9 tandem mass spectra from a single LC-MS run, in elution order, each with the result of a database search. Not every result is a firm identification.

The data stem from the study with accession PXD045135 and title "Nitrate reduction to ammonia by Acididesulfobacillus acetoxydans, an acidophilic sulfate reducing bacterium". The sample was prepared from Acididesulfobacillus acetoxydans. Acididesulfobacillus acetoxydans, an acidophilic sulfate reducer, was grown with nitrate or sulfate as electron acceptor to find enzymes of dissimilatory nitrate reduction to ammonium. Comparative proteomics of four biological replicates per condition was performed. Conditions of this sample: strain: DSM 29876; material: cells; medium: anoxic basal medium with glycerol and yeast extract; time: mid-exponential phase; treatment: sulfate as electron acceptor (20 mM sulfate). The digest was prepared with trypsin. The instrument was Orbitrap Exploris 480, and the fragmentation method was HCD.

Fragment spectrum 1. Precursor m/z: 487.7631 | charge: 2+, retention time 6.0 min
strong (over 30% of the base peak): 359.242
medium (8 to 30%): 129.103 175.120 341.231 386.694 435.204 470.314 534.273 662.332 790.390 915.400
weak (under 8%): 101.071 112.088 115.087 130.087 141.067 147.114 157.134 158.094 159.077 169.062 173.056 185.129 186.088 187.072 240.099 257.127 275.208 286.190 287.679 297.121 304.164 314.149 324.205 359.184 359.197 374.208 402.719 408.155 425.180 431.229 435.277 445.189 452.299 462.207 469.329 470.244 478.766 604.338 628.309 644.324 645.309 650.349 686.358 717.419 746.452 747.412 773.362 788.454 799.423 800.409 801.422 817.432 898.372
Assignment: unassigned
Observed mass: 973.512 Da

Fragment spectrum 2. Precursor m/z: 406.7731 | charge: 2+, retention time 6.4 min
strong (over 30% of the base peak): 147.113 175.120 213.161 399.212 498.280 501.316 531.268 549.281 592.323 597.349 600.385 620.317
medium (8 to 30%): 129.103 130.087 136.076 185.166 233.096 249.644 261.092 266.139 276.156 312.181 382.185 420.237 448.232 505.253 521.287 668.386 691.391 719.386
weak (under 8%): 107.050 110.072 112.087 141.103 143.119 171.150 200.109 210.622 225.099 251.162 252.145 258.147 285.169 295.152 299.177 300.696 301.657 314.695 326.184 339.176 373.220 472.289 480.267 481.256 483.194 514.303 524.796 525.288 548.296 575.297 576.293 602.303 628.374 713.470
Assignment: VLVPTRK
Reliability: weak
Observed mass: 811.532 Da
Assignments:
112.087  immonium R-NH3
129.103  y1-H2O
130.087  y1-NH3
147.113  y1
185.166  a2
213.161  b2
251.162  y4^2
300.696  y5^2
501.316  y4
600.385  y5
713.470  y6
Likely interfering peptide: RAGYTAVVSHR (3+, m/z 406.22): y1 175.120, b3 285.169, y2 312.181, y3 399.212, b4 448.232, y4 498.280, b5 549.281, y5 597.349, b6 620.317, y6 668.386, b7 719.386

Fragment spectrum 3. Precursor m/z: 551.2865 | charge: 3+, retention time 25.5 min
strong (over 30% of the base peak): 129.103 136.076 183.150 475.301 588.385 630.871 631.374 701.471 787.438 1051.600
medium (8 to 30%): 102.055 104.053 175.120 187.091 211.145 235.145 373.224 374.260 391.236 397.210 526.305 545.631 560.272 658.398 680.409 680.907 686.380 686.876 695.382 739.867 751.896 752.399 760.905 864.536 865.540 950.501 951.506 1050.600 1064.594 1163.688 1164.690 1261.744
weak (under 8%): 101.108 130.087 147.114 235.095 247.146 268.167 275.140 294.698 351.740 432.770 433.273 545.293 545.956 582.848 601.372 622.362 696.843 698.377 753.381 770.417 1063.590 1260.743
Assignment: none found
Observed mass: 1650.838 Da
Some peaks fit a peptide that may have been co-isolated: KYVPLGEYLLTAKR (3+, m/z 550.99): y1 175.120, b3 391.236, y4 475.301, y5 588.385, b5 601.372, y6 701.471, b7 787.438, y7 864.536, b8 950.501, y9 1050.600

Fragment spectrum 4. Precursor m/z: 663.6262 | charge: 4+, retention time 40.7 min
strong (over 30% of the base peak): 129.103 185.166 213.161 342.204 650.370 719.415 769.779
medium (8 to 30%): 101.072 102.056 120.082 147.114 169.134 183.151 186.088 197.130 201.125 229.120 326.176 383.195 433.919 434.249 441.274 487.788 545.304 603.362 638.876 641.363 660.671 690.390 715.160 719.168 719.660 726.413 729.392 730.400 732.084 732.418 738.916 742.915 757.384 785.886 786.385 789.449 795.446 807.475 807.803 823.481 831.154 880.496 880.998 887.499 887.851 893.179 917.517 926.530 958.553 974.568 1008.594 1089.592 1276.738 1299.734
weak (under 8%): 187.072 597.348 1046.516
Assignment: none found
Observed mass: 2650.476 Da
Some peaks fit a peptide that may have been co-isolated: IVEVPVGEALIGRVVNALGQPIDGKGEIKTNK (5+, m/z 663.59): y1 147.114, b2 213.161, b3 342.204, b4 441.274, y7 789.449, y9 974.568, y10 1089.592, y12 1299.734

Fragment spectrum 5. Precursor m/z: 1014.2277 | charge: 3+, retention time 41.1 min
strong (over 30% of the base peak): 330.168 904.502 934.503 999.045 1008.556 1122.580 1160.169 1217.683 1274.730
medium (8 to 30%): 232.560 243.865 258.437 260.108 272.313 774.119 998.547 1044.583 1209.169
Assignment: unidentified
Observed mass: 3039.661 Da

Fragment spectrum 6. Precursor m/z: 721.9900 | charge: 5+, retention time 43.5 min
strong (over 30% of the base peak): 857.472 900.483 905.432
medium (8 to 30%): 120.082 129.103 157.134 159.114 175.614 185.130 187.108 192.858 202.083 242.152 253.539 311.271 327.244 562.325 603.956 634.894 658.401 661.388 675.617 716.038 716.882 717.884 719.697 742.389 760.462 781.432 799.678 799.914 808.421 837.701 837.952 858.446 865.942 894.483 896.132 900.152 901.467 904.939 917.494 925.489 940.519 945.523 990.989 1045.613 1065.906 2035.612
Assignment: unidentified
Observed mass: 3604.914 Da

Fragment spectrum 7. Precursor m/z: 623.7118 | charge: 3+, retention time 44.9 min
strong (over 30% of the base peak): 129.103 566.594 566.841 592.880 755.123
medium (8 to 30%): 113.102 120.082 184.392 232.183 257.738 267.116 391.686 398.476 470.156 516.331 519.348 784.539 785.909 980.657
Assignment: unidentified
Observed mass: 1868.114 Da

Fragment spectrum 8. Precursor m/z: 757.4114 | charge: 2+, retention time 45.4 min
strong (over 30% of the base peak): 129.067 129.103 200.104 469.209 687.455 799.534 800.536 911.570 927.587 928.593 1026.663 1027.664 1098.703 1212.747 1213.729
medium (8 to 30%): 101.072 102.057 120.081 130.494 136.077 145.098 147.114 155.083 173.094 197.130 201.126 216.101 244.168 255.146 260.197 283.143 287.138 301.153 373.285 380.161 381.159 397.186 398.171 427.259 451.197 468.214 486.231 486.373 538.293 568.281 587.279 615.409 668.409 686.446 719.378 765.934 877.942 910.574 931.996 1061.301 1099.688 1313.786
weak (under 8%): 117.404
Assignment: none found
Observed mass: 1512.808 Da
Some peaks fit a peptide that may have been co-isolated: GAATNAVQIAELLLK (2+, m/z 756.45): b2 129.067, y1 147.114, b3 200.104, y2 260.197, b4 301.153, b6 486.231, y5 615.409, y6 686.446, y7 799.534, y8 927.587

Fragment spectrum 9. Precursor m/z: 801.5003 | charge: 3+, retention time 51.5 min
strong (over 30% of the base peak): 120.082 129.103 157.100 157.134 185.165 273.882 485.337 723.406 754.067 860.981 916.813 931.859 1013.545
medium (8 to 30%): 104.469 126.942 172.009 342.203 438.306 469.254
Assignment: unassigned
Observed mass: 2401.479 Da